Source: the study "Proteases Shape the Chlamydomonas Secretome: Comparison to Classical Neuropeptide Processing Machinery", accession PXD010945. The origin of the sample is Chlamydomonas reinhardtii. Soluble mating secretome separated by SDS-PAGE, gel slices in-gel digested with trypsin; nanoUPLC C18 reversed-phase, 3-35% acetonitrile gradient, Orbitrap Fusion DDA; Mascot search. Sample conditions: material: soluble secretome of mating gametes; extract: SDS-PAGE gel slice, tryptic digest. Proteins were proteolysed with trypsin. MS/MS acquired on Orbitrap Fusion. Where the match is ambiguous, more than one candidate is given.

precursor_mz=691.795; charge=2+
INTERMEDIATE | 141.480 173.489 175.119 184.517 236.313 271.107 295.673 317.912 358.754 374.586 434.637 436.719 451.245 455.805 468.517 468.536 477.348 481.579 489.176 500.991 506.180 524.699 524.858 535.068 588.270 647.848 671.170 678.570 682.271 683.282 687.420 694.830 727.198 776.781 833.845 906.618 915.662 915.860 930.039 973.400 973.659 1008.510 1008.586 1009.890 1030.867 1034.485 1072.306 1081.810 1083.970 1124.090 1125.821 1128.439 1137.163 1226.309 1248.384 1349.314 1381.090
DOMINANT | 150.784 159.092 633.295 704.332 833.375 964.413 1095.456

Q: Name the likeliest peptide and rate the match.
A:
1. WTMMEAGESGQR (confidence 0.99)

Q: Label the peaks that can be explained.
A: 159.092: immonium W, 175.119: y1, 633.295: y6, 683.282: precursor-NH3(2+), 704.332: y7, 833.375: y8, 964.413: y9, 1095.456: y10

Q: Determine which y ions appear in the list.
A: y1, y6, y7, y8, y9 and y10.

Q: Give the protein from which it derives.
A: Uncharacterized protein (CHLRE_01g054850v5, A0A2K3E8A6), residues 102 to 113.

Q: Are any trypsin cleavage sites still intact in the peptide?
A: Zero.